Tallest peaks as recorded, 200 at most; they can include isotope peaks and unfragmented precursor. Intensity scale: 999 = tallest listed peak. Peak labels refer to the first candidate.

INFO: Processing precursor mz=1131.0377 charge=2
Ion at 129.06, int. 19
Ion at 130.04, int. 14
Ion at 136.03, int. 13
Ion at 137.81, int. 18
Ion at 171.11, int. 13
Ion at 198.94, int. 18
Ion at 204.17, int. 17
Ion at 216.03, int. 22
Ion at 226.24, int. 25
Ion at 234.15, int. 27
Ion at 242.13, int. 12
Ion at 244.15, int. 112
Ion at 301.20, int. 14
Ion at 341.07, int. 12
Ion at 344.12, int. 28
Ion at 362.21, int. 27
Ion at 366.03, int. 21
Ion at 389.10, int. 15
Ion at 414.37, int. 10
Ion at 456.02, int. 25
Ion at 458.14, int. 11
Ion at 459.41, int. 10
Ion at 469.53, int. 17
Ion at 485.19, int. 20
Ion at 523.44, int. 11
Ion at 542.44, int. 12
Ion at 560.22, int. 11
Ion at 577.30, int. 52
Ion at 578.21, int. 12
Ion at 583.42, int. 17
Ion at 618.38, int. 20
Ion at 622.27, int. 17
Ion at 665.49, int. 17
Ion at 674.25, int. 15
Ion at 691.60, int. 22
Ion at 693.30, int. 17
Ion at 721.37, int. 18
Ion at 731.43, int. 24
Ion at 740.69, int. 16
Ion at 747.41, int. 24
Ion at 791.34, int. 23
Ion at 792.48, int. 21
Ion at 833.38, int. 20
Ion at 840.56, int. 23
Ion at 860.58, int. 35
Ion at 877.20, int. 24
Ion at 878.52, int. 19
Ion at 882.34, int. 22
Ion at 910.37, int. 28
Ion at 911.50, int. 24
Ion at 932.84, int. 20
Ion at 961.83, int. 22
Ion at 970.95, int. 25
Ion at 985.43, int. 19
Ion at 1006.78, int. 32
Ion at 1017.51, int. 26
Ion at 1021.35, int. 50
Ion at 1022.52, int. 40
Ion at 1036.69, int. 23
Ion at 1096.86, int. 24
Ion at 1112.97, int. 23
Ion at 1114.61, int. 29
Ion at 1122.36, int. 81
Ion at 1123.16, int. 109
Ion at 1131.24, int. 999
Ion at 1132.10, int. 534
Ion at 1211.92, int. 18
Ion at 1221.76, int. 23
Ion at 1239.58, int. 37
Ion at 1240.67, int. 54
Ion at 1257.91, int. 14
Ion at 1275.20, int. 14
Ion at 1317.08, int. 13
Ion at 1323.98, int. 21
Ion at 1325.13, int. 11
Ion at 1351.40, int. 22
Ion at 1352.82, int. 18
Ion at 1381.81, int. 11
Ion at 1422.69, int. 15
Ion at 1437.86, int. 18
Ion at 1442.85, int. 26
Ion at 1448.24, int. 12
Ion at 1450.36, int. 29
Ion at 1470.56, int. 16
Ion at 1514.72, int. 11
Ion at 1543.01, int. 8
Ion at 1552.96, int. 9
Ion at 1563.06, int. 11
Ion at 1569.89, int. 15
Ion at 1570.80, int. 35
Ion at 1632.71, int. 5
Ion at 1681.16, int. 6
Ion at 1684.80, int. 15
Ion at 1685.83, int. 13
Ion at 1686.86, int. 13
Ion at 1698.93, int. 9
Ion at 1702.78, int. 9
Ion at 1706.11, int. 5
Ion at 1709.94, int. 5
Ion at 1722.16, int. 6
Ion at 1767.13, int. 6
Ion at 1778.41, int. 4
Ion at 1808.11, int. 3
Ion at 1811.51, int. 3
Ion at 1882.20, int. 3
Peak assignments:
129.06: y1-H2O
136.03: Imm-Y
234.15: y2
341.07: b3-NH3
362.21: y3
577.30: y5
578.21: y5 isotope
747.41: b6
791.34: y7
878.52: y8
910.37: b7
1022.52: y10
1122.36: precursor-H2O++
1239.58: b10
1470.56: b13
1514.72: y14
1569.89: b14
1684.80: b15
1685.83: b15 isotope
Plausible peptides:
* NRSELFYTLN[Deamidated]GSSVDSQQSK (prob. 0.90)
Mods: deamidation on N10
Formula: C95H149N27O37
Precursor mass error: +0.0 ppm
Cleavages seen: 9 of 19
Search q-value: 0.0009
Protein match: Ubiquitin carboxyl-terminal hydrolase CYLD (Cyld, Q80TQ2)
Taxon: Mus musculus
Observed mass: 2260.061 Da

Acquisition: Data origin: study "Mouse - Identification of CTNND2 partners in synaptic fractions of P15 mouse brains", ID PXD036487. This sample is of Mus musculus origin. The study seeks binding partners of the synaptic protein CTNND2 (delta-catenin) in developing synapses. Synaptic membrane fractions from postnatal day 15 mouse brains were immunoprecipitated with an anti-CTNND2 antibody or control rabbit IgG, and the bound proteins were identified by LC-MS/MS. Conditions of this sample: strain: Swiss; material: brain synaptic membrane fraction; time: postnatal day 15. Enzyme: trypsin. Mass spectrometer: Orbitrap Fusion. Fragmentation method: HCD. Fragment m/z values are accurate only to about 0.5.